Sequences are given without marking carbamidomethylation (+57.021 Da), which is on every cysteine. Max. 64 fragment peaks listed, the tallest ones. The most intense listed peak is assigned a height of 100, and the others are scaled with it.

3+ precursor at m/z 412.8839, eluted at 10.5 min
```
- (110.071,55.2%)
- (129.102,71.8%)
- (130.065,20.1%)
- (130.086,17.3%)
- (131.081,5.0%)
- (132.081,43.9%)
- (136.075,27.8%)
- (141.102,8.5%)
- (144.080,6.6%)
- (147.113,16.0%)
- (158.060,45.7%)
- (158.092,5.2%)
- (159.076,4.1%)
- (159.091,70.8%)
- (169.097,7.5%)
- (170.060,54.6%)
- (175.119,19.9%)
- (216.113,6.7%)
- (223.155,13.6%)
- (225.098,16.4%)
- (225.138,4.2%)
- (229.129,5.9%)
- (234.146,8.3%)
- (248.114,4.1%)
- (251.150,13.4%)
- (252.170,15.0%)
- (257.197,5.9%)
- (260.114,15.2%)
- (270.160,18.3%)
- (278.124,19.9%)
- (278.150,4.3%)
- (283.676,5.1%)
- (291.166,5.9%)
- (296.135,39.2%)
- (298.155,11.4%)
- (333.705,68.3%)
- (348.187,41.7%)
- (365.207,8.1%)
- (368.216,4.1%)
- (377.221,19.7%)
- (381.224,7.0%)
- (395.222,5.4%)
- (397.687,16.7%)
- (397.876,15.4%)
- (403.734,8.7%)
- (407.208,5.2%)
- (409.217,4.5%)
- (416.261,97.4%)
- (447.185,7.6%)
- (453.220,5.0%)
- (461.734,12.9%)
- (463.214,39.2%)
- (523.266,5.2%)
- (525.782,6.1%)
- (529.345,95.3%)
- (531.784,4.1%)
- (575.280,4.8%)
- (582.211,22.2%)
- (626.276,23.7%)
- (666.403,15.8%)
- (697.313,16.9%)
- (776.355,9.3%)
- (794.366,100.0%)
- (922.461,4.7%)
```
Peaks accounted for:
147.11  y1 +K
234.15  y2 +S
291.17  y3 +G
348.19  y4 +G
463.21  y5 +D
626.28  y6 +Y
697.31  y7 +A
794.37  y8 +P
397.69  y8(2+)
922.46  y9 +K
461.73  y9(2+)
525.78  y10(2+) +K
158.09  b2(2+) +WK
129.10  y1-18
130.09  y1-17
776.36  y8-18
453.22  y9-17(2+)
298.16  b2-17
407.21  precursor-17(3+)
447.19  int PAYD
136.08  immonium Y
159.09  immonium W
Call: WKKPAYDGGSK
How sure: 99%
Modifications: none | Molecular formula: C57H85N15O16 | Theoretical neutral mass: 1235.6299 Da | Precursor error: -0.0 ppm | Matched intensity: 38% | Bond coverage: 10 of 10 | Stretches of unproven order: none
Probably co-isolated: ASHLGLAR [z=2] - b2 159.08, y1 175.12, b3 296.14, b4 409.22, y4 416.26, y5 529.35, y6 666.40

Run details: The sample originates from Homo sapiens. Proteins were cut into peptides with trypsin. MS/MS on Q Exactive, fragmentation by HCD.